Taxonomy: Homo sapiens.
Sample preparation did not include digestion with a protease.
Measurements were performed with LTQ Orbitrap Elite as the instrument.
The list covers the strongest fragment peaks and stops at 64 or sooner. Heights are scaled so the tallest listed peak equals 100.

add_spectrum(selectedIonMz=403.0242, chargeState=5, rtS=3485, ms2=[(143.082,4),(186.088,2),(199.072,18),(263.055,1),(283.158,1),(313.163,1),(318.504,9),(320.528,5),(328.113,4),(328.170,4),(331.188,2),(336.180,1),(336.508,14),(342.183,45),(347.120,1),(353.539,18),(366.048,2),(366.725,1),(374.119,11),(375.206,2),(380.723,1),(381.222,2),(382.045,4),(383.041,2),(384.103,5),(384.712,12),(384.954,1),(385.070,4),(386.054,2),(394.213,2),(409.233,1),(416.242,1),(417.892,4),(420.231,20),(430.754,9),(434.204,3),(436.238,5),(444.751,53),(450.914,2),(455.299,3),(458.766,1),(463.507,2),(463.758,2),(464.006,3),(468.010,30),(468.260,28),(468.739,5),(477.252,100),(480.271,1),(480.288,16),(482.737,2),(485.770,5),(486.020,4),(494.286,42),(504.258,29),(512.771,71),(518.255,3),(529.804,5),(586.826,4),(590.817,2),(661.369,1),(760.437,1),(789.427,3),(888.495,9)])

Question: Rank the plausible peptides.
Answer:
1) AAYQKVVAGVANALAHKYH (99%)

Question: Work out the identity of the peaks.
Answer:
mz,ion
143.082,b2
186.088,int AN
318.504,y8+++
328.170,y5++
331.188,b6++
342.183,y9+++
375.206,y10+++
380.723,b7++
384.712,y6++
394.213,y11+++
416.242,b8++
417.892,y12+++
420.231,y7++
434.204,b4
436.238,b9-NH3++
444.751,b9++
450.914,y13+++
455.299,int QKVV
468.739,y8-NH3++
477.252,y8++
485.770,b10-NH3++
494.286,b10++
504.258,y9-NH3++
512.771,y9++
529.804,b11++
586.826,b12++
590.817,y11++
661.369,b6
760.437,b7
888.495,b9

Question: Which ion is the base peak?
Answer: Assignment for m/z 477.252: y8++, i.e. the last 8 residues (NALAHKYH), charge 2+.

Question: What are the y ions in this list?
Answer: y5, y6, y7, y8, y9, y10, y11, y12 and y13.

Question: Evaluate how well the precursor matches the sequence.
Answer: Error +2.3 ppm vs. calculated m/z 403.0233.